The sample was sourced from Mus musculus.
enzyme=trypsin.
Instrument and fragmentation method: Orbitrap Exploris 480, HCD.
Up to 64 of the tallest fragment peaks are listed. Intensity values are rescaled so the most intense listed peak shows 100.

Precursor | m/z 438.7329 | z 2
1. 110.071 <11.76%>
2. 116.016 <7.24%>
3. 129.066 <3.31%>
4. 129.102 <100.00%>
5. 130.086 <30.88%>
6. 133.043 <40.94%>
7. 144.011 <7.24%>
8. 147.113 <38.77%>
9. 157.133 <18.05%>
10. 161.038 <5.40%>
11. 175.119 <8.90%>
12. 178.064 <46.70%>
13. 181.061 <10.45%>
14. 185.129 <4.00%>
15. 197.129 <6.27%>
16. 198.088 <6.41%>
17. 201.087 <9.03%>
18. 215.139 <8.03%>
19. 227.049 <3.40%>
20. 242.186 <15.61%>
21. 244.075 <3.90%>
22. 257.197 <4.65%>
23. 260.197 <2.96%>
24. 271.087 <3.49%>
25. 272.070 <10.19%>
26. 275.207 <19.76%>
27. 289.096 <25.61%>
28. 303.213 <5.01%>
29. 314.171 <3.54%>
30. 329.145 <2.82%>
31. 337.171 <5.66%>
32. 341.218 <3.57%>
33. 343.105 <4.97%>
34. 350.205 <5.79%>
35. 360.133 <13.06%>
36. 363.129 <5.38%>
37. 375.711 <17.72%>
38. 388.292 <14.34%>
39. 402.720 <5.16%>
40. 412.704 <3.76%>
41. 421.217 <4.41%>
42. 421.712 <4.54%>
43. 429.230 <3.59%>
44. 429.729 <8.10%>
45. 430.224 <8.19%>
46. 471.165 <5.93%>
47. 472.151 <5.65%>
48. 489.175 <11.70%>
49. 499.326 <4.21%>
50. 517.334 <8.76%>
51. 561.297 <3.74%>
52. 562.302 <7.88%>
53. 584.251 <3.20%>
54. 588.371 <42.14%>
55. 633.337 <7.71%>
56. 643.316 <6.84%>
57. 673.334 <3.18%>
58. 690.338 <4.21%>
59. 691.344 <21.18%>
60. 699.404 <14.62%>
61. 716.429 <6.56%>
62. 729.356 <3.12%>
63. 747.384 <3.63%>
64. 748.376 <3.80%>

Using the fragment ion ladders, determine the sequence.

The precursor ion (m/z 438.7329, charge 2+) has a neutral mass of 875.451 Da.

y ladder, starting at 19.018 for water plus a proton, read from the C-terminus:
y1 147.113: +128.095 = K
y2 275.207: +128.094 = K
y3 388.292: +113.085 = L/I
y4 517.334: +129.042 = E
y5 588.371: +71.037 = A
y6 716.429: +128.058 = Q
Interval from the last y ion to the full peptide (MH+): 160.03 = C(+57.02)

b ions, from the N-terminus, starting at a proton (1.007):
b2 289.096: +288.089 = a gap that may be C(+57.02) + Q (this step gives no order)
b3 360.133: +71.037 = A
b4 489.175: +129.042 = E
Gap between the last b ion and the whole peptide (MH+, less water): 369.27 = a gap that this step does not resolve

For the matched peptide, C[Carbamidomethyl]QAELKK, the calculated mass is 875.453 Da. Telling L from I takes more than these masses.

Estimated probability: 99%
What each peak is:
- y1-H2O, 129.10
- y5, 588.37
- a1, 133.04
- y1, 147.11
- y1-NH3, 130.09
- b2, 289.10
- y2, 275.21
- internal LK, 242.19
- y6-NH3, 699.40
- y3, 388.29
- b3, 360.13
- b4, 489.18
- b2-NH3, 272.07
- internal AE, 201.09
- y4, 517.33
- precursor-NH3^2, 430.22
- precursor-H2O^2, 429.73
- y6, 716.43
- b4-H2O, 471.17
- y6-NH3^2, 350.21
- b4-NH3, 472.15
- b3-NH3, 343.11
- y2-H2O, 257.20
- y4-H2O, 499.33
- internal AEL, 314.17
- b2-H2O, 271.09
- b5-H2O, 584.25
- internal QAE, 329.15